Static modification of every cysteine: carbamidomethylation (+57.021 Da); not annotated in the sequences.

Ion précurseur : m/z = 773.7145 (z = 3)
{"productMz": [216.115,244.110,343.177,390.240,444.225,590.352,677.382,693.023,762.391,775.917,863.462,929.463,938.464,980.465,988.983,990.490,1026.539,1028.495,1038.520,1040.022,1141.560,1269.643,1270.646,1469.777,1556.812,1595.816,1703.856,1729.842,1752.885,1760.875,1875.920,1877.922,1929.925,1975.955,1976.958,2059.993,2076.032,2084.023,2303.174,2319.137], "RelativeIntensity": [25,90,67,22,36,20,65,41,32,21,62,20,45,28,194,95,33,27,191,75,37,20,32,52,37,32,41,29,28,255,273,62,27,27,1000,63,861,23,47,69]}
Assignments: 390.240 y3 +KDK | 590.352 y5 +TV | 677.382 y6 +S | 863.462 y7 +W | 1026.539 y8 +Y | 1141.560 y9 +D | 1269.643 y10 +K | 1469.777 y12 +SL | 1556.812 y13 +S | 1703.856 y14 +F | 1760.875 y15 +G | 1875.920 y16 +D | 938.464 y16++ | 1976.958 y17 +T | 988.983 y17++ | 2076.032 y18 +V | 1038.520 y18++ | 244.110 b2 +GW | 343.177 b3 +V | 444.225 b4 +T | 1929.925 b17 | 929.463 y16-H2O++ | 980.465 y17-NH3++ | 216.115 a2 | 2319.137 precursor
Proposed peptide: GWVTDGFSSLKDYWSTVKDK
P(correct): 99%
Modified residues: none | Elemental formula: C107H155N25O33 | Bond coverage: 14 of 19 | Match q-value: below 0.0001 | Source protein: Apolipoprotein C-III (APOC3, P02656) | Neutral mass: 2318.122 Da

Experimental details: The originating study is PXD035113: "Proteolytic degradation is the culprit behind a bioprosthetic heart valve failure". The sample was sourced from Homo sapiens. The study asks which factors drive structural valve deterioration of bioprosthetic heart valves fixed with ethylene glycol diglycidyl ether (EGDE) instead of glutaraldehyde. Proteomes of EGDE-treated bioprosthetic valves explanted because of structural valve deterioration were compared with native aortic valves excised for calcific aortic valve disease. The protein sample was treated with trypsin for digestion. The instrument was maXis.